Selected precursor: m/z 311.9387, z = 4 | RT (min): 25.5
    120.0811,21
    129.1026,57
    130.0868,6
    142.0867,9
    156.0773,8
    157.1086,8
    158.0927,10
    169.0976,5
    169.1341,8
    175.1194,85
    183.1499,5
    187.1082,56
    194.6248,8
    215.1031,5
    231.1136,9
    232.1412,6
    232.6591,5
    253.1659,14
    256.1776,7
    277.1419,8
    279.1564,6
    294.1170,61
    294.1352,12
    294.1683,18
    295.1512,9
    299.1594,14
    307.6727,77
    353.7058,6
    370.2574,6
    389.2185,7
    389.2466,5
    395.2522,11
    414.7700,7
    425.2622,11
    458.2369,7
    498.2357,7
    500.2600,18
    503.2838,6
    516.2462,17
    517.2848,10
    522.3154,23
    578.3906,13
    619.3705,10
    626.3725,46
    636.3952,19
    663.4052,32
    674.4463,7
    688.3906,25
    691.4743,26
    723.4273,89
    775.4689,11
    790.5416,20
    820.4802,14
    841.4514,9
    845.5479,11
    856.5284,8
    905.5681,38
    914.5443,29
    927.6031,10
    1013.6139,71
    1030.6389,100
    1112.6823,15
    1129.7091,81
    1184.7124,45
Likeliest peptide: DVVRRPPIHR (99%)
Modifications: none | Elemental formula: C54H93N21O13 | Theoretical neutral mass: 1243.7262 Da | Mass error: -0.4 ppm | Intensity explained: 50% | Cleavages seen: 7 of 9 | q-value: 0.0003 | Protein match: A-kinase anchor protein 13 (AKAP13, Q12802) | Species: Homo sapiens | Residues the ladder does not order: V3-R4, I8-H9
Labelled peaks:
175.12 y1
425.26 y3
522.32 y4
619.37 y5
775.47 y6
1030.64 y8
1129.71 y9
215.10 b2
626.37 b5
723.43 b6
820.48 b7
157.11 y1-H2O
158.09 y1-NH3
294.17 y2-H2O
295.15 y2-NH3
914.54 y7-NH3
1013.61 y8-NH3
1112.68 y9-NH3
353.71 b6-NH3 2+
187.11 a2
256.18 internal-VR

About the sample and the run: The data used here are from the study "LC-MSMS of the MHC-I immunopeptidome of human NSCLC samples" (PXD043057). The sample comes from Homo sapiens. Keep in mind that nobody digested this sample with a protease before measuring it. Acquired on orbitrap.